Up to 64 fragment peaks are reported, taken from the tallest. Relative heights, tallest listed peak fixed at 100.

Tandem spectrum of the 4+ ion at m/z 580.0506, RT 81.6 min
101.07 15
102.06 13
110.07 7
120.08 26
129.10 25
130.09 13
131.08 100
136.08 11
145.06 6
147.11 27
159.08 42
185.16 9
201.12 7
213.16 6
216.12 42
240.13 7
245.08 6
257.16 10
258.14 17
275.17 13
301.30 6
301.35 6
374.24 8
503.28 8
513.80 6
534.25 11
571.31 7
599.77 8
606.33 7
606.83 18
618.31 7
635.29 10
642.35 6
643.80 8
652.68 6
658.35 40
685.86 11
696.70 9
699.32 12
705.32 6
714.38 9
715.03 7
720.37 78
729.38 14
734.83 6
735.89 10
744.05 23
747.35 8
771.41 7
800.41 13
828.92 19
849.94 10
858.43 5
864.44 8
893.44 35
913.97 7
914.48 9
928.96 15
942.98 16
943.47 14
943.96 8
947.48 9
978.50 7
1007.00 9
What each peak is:
147.11,y1
275.17,y2
374.24,y3
503.28,y4
618.31,y5
747.35,y6
947.48,y8
658.35,y17^3
696.70,y18^3
720.37,y19^3
744.05,y20^3
159.08,b2
685.86,b13^2
729.38,b14^2
129.10,y1-H2O
130.09,y1-NH3
257.16,y2-H2O
258.14,y2-NH3
978.50,y17-NH3^2
131.08,a2
201.12,internal SI
245.08,internal ED
101.07,immonium Q
102.06,immonium E
120.08,immonium F
Shortlist: {"SAADGPRVFRVVDSIEDEVQK": "99%"}
Modifications: none | Chemical formula: C99H161N29O35 | Precursor error: +1.0 ppm | Intensity explained: 57% | Backbone bonds with an ion: 12 of 20

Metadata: The sample comes from Mus musculus. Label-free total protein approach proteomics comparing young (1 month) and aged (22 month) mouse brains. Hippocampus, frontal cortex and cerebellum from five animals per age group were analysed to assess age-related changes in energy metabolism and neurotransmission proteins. Recorded for this sample: strain: C57BL/10J; extract: SDS lysate, MED FASP LysC and trypsin digest. For digestion, trypsin was used. Instrument: Q Exactive HF, HCD.